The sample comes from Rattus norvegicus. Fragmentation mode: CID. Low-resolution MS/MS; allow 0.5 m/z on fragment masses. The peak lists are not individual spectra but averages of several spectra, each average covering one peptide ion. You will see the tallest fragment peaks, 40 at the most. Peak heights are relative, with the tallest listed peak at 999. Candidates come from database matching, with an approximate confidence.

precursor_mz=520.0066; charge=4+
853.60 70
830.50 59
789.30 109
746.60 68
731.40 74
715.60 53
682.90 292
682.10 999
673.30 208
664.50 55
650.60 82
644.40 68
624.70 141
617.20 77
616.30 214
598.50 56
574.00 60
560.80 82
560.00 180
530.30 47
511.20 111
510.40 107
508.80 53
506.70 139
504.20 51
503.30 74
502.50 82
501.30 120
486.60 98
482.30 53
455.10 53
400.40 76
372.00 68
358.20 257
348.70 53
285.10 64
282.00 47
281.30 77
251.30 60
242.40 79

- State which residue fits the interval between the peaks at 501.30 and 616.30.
  Gap 115.00: aspartate (D), residue mass 115.03.

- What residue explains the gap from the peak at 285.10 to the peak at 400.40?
  The gap comes to 115.30. The residue that fits is aspartate (D), residue mass 115.03.

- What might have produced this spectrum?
  KRDGKEDETSTDVDEKPK - secure, 99%

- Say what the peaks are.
  501.30 y4
251.30 y4^2+
616.30 y5
650.60 y17^3+
285.10 b2
400.40 b3
530.30 b9^2+
574.00 b10^2+
731.40 b13^2+
789.30 b14^2+
853.60 b15^2+
560.00 y15^3+ or y10^2+
624.70 y11^2+ or b11^2+
682.10 b12^2+ or y12^2+
617.20 y5 iso1

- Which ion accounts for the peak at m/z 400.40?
  You are looking at b3 at m/z 400.40, which corresponds to the first 3 residues (KRD), charge 1+.

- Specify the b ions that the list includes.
  b2, b3, b9, b10, b13, b14 and b15.

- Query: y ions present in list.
  y4, y5 and y17.